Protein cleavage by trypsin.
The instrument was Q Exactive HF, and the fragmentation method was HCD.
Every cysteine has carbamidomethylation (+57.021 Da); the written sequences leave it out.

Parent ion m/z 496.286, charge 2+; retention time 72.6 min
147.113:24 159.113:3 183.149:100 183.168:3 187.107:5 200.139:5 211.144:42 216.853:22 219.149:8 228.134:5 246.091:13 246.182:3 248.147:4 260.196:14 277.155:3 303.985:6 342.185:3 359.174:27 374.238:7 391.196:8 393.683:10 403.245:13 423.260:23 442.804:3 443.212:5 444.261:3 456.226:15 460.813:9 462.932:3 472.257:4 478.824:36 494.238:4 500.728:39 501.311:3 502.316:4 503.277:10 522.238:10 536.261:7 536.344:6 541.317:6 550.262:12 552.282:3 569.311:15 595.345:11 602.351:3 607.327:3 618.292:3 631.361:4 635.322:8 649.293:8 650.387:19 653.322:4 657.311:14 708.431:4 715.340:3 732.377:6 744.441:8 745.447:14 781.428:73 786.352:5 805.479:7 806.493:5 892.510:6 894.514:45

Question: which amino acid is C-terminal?
Residue: lysine (K).

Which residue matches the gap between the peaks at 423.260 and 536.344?
For a gap of 113.084, the match is leucine or isoleucine (L/I), with residue mass 113.084.

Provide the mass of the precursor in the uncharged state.
990.557 Da [(m/z − 1.00728) × 2].

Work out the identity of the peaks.
a2 at 183.15, y6 at 781.43, y7 at 894.51, b2 at 211.14, int LMN at 359.17, y1 at 147.11, y3 at 423.26, y5 at 650.39, b5 at 569.31, b4 at 456.23, y2 at 260.20, int MN at 246.09, int MNIY at 522.24, int NIY at 391.20, b6 at 732.38, y4 at 536.34, a5 at 541.32, int NI at 228.13, int NI-CO at 200.14, int LMNI at 472.26, b3 at 342.19, b5-NH3 at 552.28, int IY at 277.16

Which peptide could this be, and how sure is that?
PLMNIYLK [99%]